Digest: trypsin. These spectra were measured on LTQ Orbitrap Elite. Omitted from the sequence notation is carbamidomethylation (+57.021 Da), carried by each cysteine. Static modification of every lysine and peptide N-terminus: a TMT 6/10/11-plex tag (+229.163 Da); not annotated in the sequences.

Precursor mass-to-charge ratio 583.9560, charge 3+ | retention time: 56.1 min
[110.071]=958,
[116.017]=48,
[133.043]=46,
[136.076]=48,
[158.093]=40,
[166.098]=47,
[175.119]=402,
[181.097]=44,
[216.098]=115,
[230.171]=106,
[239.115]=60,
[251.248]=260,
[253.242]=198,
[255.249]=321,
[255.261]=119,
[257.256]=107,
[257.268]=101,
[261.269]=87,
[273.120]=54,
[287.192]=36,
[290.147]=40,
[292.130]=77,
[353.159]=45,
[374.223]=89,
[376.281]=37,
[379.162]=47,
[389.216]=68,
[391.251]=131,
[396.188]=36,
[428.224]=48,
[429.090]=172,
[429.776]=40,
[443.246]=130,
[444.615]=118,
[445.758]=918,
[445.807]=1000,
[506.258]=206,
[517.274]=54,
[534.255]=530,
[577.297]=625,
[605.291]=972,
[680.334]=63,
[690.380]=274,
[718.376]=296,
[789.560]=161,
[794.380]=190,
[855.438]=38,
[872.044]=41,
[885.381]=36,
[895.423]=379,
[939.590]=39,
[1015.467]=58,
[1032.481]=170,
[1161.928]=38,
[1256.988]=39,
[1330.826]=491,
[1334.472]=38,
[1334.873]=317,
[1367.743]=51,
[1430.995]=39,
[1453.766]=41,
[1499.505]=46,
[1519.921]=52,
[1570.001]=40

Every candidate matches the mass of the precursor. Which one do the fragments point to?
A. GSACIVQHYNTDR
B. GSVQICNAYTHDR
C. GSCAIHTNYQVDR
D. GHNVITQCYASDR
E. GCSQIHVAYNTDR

Option C. In terms of matched b and y ions, the counts are 8 for A, 4 for B, 15 for C, 3 for D and 6 for E.

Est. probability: 99%
Fragment matches:
110.071 → imm H
133.043 → imm C(cam)
136.076 → imm Y
158.093 → y1-NH3+
175.119 → y1+
216.098 → int TN
230.171 → whole tag
239.115 → int HT
273.120 → y2-NH3+
287.192 → b1+
290.147 → y2+
292.130 → int YQ
353.159 → int HTN
374.223 → b2+
379.162 → int TNY
389.216 → y3+
428.224 → b6++
506.258 → a3+
517.274 → y4+
534.255 → b3+
577.297 → a4+
605.291 → b4+
680.334 → y5+
690.380 → a5+
718.376 → b5+
794.380 → y6+
855.438 → b6+
895.423 → y7+
1015.467 → y8-NH3+
1032.481 → y8+